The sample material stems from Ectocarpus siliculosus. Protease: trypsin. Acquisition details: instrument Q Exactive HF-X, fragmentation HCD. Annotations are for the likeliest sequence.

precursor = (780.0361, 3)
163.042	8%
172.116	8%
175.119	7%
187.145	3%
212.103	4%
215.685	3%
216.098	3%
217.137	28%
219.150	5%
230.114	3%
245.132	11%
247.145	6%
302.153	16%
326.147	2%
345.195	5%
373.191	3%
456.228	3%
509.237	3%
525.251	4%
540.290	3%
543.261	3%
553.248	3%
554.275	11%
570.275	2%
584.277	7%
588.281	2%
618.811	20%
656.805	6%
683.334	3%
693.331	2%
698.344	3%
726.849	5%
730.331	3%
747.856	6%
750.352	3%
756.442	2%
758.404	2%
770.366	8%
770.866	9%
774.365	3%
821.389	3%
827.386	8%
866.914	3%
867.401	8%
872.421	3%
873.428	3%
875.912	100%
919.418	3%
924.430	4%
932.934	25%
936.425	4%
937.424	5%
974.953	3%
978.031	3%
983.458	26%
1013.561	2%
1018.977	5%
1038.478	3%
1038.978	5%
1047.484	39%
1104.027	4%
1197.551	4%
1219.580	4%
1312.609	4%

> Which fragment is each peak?
175.119: y1 | 212.103: int. NP | 216.098: int. TN | 217.137: a2 | 230.114: int. GAT | 245.132: b2 | 302.153: b3 | 326.147: y5-18^2 | 345.195: a4 | 373.191: b4 | 456.228: b5-18 | 554.275: y4 | 588.281: b6 | 618.811: y11^2 | 683.334: y12^2 | 726.849: y13^2 | 770.366: y14^2 | 770.866: y14^2 iso1 | 774.365: prec-17^3 | 827.386: y15^2 | 866.914: y16-18^2 | 867.401: y16-17^2 | 875.912: y16^2 | 932.934: y17^2 | 974.953: y18-17^2 | 983.458: y18^2 | 1018.977: y19^2 | 1038.478: y20-18^2 | 1038.978: y20-17^2 | 1047.484: y20^2 | 1104.027: y21^2 | 1219.580: y11-17

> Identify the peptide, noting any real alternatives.
MLGATNPNSSEPGSLRGDYCIR
Assignment confidence: 0.99

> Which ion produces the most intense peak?
At m/z 875.912: y16^2, corresponding to the last 16 residues (PNSSEPGSLRGDYCIR), charge 2+.